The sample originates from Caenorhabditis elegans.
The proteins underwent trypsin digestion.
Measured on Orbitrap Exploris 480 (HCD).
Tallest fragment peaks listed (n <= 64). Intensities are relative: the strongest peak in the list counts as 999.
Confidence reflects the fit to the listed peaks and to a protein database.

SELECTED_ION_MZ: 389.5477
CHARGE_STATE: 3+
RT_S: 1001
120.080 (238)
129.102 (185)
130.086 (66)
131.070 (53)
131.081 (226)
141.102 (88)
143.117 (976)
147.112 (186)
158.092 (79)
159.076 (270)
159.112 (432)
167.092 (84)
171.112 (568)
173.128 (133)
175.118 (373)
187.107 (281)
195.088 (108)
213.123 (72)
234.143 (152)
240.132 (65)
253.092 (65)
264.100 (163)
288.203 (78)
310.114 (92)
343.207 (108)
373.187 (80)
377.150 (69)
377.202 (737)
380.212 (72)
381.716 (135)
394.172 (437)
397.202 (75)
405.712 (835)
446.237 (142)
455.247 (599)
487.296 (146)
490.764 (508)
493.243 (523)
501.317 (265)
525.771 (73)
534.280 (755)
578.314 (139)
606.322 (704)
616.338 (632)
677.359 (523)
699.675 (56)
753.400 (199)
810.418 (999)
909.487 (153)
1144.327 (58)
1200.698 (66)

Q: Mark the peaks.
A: {"810.42": "y7", "143.12": "AV-CO internal", "405.71": "y7++", "534.28": "y10++", "377.20": "y6++", "616.34": "y5", "455.25": "y8++", "171.11": "AV internal", "490.76": "y9++", "159.11": "a2", "175.12": "y1", "187.11": "b2", "159.08": "SA internal", "501.32": "y4", "131.08": "SA-CO internal", "753.40": "y6", "909.49": "y8", "446.24": "y8-H2O++", "195.09": "GH internal", "310.11": "GHD internal", "167.09": "GH-CO internal", "158.09": "y1-NH3", "288.20": "y2", "397.20": "y7-NH3++", "525.77": "y10-NH3++", "253.09": "HD internal", "240.13": "b3-H2O"}

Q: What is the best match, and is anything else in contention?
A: VSAVGHDNVIR
Est. probability: 99%
Also possible: none

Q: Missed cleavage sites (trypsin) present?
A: Missed cleavages: none.

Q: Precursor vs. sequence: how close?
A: The error is +0.8 ppm, given a calculated m/z of 389.5474.

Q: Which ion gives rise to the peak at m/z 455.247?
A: What appears at m/z 455.247 is y8++, namely the last 8 residues (VGHDNVIR), charge 2+.

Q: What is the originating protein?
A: Serine/threonine-protein kinase chk-1 (chk-1, Q9N3Z3), residues 79 to 89.